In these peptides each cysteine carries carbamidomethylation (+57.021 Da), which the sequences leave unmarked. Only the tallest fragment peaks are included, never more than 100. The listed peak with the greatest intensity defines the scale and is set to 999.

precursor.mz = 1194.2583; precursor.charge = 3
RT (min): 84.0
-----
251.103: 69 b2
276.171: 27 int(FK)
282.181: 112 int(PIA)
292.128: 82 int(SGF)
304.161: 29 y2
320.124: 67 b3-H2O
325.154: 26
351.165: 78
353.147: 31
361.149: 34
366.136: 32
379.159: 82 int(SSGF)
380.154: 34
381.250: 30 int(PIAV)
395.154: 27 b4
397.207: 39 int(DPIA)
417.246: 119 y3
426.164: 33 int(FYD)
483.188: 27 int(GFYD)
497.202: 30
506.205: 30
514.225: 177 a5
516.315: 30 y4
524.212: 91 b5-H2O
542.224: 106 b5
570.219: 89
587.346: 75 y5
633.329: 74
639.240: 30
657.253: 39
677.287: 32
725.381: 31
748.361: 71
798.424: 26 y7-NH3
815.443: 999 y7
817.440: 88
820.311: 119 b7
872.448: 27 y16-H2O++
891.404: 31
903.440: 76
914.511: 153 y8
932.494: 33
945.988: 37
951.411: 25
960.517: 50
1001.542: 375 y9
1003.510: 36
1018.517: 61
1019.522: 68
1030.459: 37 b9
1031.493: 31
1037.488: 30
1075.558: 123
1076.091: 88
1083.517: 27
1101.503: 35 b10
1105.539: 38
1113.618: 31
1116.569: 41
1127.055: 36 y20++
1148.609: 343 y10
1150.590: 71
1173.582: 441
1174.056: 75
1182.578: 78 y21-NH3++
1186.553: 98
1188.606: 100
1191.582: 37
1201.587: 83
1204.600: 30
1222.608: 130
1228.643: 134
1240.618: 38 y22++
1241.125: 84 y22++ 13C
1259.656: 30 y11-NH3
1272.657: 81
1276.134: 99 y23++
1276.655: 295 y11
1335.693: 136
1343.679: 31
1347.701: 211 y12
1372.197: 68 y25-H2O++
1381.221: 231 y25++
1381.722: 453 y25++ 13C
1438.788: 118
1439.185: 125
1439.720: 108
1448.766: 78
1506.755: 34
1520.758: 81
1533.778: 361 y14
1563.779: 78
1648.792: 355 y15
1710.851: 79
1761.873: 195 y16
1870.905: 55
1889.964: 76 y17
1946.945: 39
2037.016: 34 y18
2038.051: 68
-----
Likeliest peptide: YSSGFYDPIAVQSEFKIDGEAQFSVPMAVIER
P(correct): 90%
Also possible: nothing close
Modified residues: none | Chemical formula: C163H242N38O51S | Precursor error: +8.3 ppm | Source protein: Uncharacterized protein (DPMN_108715, A0A9D4K9F4) | Species: Dreissena polymorpha | Observed mass: 3579.753 Da | Residues the ladder does not order: Y1-S2, S3-G4, Y6-D7, P8-I9, V11-Q12, S13-E14, G19-E20, P26-M27, E31-R32

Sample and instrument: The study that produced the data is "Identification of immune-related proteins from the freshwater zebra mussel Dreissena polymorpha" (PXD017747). The sample originates from Dreissena polymorpha. Digestion of the proteins employed trypsin. Instrument for these spectra: Q Exactive HF.